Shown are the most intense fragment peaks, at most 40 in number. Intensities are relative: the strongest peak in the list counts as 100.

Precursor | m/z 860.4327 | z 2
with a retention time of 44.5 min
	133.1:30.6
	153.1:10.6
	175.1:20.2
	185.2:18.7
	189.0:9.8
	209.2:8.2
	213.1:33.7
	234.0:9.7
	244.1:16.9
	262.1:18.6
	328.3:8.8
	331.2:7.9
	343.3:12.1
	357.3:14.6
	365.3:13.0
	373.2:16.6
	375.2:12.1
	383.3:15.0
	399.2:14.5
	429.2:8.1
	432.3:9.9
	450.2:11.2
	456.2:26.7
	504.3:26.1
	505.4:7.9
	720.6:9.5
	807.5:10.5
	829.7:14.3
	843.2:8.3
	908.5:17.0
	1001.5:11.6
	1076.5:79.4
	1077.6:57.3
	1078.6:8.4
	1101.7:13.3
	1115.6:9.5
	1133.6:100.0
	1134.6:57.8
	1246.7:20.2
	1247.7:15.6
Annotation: 175.1 is y1 | 185.2 is a2 | 213.1 is b2 | 357.3 is y3-H2O | 373.2 is b3 | 375.2 is y3 | 456.2 is b4-H2O | 504.3 is y4 | 505.4 is y4 iso1 | 720.6 is y6 | 807.5 is y7 | 908.5 is y8 | 1076.5 is y10 | 1077.6 is y10 iso1 | 1101.7 is b11 | 1115.6 is y11-H2O | 1133.6 is y11 | 1134.6 is y11 iso1 | 1246.7 is y12 | 1247.7 is y12 iso1
Possible identities:
- IVC[Carbamidomethyl]TLGPATSTDETVR: 99%
Modifications: carbamidomethylation on C3 | Molecular formula: C71H122N20O27S | Mass error: -0.0 ppm | Share of listed intensity explained: 70% | Backbone bonds with an ion: 12 of 15 | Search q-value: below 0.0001 | From protein: Pyruvate kinase (pyk, I7GAS3) | Protein positions: 7-22 | Organism: Mycolicibacterium smegmatis | Measured neutral mass: 1718.851 Da

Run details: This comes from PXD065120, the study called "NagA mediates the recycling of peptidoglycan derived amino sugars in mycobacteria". Species of origin: Mycolicibacterium smegmatis. Experimental condition: material: whole cells; medium: Middlebrook 7H9; time: mid-exponential phase (OD600 0.8); genotype: wild type. Digestion: trypsin. The measurements were made on Orbitrap Fusion. Fragment tolerance: 0.5 m/z.